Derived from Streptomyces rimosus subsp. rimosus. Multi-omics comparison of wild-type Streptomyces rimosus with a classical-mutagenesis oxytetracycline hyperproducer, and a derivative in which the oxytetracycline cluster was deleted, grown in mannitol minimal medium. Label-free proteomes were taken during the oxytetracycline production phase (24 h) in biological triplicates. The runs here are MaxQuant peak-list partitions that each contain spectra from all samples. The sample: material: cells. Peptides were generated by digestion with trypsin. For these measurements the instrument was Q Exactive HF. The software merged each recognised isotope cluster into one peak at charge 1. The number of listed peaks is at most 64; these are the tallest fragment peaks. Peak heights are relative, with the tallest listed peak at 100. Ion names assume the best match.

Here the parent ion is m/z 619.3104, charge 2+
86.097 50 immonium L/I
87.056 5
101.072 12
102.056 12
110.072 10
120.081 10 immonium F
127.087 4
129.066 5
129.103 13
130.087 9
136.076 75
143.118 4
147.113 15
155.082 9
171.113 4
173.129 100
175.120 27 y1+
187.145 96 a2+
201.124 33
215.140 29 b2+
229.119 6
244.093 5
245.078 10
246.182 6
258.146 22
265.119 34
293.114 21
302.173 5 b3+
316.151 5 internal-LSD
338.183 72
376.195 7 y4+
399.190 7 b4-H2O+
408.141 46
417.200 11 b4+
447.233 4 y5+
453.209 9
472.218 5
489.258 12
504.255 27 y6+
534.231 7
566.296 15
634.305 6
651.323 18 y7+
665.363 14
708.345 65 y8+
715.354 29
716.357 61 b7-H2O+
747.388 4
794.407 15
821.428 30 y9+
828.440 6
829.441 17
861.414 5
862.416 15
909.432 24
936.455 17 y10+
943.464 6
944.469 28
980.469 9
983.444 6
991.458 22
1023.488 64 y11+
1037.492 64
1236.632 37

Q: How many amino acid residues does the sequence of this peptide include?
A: The peptide has 13 residues.

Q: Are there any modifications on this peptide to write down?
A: No reportable modification.

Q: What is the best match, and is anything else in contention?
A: TLSDLGFGAGSGR, 0.99

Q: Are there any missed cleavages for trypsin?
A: Missed sites: 0.

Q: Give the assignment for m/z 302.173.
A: m/z 302.173 is assigned as b3+, that is, the first 3 residues (TLS), charge 1+.

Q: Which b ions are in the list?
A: b2, b3 and b4.